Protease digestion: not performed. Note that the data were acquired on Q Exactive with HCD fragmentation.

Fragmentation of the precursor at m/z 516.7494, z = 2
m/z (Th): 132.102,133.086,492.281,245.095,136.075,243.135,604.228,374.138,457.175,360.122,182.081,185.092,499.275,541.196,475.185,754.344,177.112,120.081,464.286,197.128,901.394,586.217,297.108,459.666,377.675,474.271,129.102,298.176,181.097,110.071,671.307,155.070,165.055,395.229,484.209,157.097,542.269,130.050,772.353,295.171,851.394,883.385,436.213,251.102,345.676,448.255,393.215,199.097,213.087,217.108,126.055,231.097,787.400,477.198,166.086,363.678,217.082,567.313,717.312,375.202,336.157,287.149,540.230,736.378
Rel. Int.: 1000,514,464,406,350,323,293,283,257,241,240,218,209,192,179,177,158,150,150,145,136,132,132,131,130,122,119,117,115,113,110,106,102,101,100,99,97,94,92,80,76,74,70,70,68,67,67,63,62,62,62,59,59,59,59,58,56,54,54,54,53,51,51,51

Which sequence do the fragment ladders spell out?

A neutral mass of 1031.484 Da follows from the precursor at m/z 516.7494 with charge 2+.

b series | from N-terminus | start H+ (1.007):
b2 185.092: +184.085 = a gap that could be P + S
b3 298.176: +113.084 = L/I
b4 395.229: +97.053 = P
b5 542.269: +147.040 = M(+15.99)
b6 671.307: +129.038 = E
b7 772.353: +101.046 = T
b8 901.394: +129.041 = E
The whole peptide (MH+ - H2O) lies 113.09 above the last b ion, matching L/I

These steps get as far as <184.085>LPM[+15.9949]ETEL, leaving the gaps open. Leu and Ile weigh the same, so both are written L.

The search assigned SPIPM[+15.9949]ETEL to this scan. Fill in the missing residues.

184.085: SP, 184.085 by calculation
The peptide's calculated mass is 1031.485 Da.

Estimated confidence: 99%
Explained peaks: y1 = 132.102; a2 = 157.097; b2 = 185.092; y2-H2O = 243.135; b3 = 298.176; int(PM[+15.9949]E) = 374.138; b4 = 395.229; int(PM[+15.9949]ET) = 475.185; b5 = 542.269; int(PM[+15.9949]ETE) = 604.228; b6 = 671.307; y6-H2O = 717.312; b7-H2O = 754.344; b7 = 772.353; b8-H2O = 883.385; b8 = 901.394